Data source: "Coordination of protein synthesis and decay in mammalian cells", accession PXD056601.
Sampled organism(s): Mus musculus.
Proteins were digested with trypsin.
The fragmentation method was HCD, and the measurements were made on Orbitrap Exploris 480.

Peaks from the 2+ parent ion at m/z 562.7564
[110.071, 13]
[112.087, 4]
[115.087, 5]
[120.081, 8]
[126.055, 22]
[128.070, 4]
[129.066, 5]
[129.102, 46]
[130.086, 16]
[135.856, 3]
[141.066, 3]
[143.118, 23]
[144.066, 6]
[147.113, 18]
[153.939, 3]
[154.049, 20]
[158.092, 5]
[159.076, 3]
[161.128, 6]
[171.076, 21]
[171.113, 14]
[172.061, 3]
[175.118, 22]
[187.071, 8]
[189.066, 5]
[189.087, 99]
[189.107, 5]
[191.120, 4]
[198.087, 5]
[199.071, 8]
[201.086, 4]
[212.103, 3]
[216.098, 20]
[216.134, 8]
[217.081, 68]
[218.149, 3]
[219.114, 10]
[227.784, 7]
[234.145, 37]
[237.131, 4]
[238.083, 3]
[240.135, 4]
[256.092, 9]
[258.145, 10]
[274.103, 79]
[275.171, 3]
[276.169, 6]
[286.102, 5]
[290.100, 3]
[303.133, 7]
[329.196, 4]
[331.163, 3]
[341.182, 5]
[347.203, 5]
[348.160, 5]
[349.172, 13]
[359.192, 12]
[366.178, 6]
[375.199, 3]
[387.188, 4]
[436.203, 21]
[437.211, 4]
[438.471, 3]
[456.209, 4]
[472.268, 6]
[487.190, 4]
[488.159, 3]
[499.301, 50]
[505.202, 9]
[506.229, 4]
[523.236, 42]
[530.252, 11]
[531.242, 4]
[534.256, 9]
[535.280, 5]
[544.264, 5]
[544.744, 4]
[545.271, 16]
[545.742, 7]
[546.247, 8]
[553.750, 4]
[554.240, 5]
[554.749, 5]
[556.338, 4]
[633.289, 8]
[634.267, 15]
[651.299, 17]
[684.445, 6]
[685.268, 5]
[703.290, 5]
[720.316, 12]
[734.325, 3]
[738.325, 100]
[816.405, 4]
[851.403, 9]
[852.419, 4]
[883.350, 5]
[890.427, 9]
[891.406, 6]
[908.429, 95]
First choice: SEGLSQSSDSK
ID confidence: 99%
Not ruled out: none in contention
Mods: none | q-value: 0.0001 | Observed mass: 1123.498 Da | Residues the ladder does not order: S1-E2
Peak annotations: y7 at 738.325, a2 at 189.087, y9 at 908.429, b3 at 274.103, b2 at 217.081, y1-H2O at 129.102, y5 at 523.236, y2 at 234.145, internal GL-CO at 143.118, y4 at 436.203, internal SQ at 216.098, y1 at 147.113, y6 at 651.299, y1-NH3 at 130.086, y6-NH3 at 634.267, internal GL at 171.113, y3 at 349.172, y7-H2O at 720.316, a4 at 359.192, internal GLS at 258.145, b3-H2O at 256.092, y8 at 851.403, y9-H2O at 890.427, internal EG at 187.071, b2-H2O at 199.071, y2-H2O at 216.134, y6-H2O at 633.289, y9-NH3 at 891.406, prec-NH3^2+ at 554.240, internal SQ-H2O at 198.087, b4 at 387.188, b5-H2O at 456.209, prec-H2O^2+ at 553.750, internal GLS-H2O at 240.135, y3-H2O at 331.163, internal EG-CO at 159.076, internal SSD at 290.100